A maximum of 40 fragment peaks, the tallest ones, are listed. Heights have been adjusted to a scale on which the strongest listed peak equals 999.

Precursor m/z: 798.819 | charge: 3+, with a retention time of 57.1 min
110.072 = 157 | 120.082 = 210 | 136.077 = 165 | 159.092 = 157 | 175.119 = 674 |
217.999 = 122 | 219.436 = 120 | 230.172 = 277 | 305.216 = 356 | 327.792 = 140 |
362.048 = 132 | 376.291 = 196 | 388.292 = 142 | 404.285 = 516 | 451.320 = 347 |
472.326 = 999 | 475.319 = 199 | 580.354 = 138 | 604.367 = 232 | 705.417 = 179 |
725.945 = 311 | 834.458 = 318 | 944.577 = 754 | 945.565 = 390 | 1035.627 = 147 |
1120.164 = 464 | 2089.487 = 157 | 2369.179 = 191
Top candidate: (+304.21)-VAETELAK(+304.21)PLFDALLR - 0.99
Formula: C98[13C]14H186N22[15N]4O30; Monoisotopic mass: 2393.4179 Da; Explained intensity: 51%; Cleavages seen: 8 of 15; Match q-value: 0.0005; Protein's organism: Mus musculus; Residues the ladder does not order: L6-K8, P9-D12, A13-L15
Assignments: 120.082 (imm. F), 175.119 (y1), 305.216 (whole tag), 376.291 (a1), 404.285 (b1), 472.326 (y4), 475.319 (b2), 604.367 (b3), 705.417 (b4), 725.945 (b8++), 834.458 (b5)

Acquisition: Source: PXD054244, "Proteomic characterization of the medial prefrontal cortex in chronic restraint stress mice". Sample: Mus musculus. The sample: material: medial prefrontal cortex. Digestion was done with trypsin. The data come from Orbitrap Fusion Lumos.